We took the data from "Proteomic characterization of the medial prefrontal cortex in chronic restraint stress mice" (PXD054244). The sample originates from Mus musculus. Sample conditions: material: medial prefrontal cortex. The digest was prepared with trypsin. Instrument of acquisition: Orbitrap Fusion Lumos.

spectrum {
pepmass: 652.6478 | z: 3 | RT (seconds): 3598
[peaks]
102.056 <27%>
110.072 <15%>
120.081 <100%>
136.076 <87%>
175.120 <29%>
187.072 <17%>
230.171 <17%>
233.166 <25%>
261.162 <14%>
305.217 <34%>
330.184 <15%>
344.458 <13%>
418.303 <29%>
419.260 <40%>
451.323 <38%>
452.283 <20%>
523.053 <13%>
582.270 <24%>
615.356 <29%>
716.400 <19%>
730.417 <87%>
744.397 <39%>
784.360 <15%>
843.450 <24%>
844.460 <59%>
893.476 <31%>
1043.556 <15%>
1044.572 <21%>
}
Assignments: 175.120 is y1, 582.270 is y4, 784.360 is y6, 452.283 is b1, 615.356 is b2, 744.397 is b3, 1043.556 is b6, 716.400 is a3, 187.072 is int(GE), 102.056 is immonium E, 120.081 is immonium F, 136.076 is immonium Y, 305.217 is cleaved tag
Likeliest peptide: [TMTpro]-FYELGEEAMEMFR (0.99)
Modified residues: a TMTpro tag on the N-terminus; Molecular formula: C82[13C]7H131N17[15N]2O26S2; Bonds covered: 7 of 12; Source protein: Potassium voltage-gated channel subfamily A member 2 (Kcna2, P63141); Neutral mass: 1954.922 Da